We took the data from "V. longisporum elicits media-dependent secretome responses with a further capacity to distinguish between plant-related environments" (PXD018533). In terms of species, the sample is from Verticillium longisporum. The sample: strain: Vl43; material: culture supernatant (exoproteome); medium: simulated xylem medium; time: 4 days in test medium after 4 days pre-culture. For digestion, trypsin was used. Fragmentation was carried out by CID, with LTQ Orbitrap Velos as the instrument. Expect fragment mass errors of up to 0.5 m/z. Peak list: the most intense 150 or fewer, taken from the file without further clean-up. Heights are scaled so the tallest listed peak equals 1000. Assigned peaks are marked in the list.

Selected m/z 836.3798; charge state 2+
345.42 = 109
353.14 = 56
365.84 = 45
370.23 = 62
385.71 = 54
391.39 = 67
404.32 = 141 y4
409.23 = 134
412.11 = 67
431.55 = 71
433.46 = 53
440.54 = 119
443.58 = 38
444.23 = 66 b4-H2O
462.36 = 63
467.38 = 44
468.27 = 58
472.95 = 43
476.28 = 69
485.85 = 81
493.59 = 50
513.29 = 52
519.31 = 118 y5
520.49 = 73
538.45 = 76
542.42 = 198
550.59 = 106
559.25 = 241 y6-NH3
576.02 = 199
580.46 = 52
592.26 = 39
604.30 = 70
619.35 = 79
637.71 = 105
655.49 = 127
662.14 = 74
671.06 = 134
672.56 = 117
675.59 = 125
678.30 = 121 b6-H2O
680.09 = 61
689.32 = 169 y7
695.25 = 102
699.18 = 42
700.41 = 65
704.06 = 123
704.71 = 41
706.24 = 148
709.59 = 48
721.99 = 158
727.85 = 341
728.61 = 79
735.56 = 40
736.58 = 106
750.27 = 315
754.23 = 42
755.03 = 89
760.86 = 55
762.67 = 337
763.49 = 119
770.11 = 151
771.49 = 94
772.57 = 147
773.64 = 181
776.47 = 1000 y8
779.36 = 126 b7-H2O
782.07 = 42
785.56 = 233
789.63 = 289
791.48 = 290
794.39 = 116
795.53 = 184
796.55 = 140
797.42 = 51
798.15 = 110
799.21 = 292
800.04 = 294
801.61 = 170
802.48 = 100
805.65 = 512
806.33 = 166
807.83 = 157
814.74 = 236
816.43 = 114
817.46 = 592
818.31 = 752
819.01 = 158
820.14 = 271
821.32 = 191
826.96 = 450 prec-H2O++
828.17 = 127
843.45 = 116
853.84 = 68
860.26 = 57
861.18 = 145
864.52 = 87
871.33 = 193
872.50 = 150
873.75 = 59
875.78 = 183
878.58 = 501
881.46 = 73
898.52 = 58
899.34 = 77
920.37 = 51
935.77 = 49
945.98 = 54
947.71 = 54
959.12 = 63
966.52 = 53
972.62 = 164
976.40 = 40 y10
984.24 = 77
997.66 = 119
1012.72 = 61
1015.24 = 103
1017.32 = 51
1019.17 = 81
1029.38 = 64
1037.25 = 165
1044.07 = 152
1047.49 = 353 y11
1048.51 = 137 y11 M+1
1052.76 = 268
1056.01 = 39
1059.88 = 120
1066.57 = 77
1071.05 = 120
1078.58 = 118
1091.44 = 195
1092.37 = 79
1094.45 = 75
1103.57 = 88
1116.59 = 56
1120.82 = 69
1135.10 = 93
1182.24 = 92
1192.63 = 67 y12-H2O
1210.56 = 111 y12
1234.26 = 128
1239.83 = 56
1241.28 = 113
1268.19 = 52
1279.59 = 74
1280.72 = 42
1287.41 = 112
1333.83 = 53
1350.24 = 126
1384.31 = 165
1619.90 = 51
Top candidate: TDAC[+71.0371]YATVSIGDAADK [0.85]
Modified residues: propionamide on C4; Calculated mass: 1670.7458 Da; Intensity explained: 16%; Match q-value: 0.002; Neutral mass: 1670.745 Da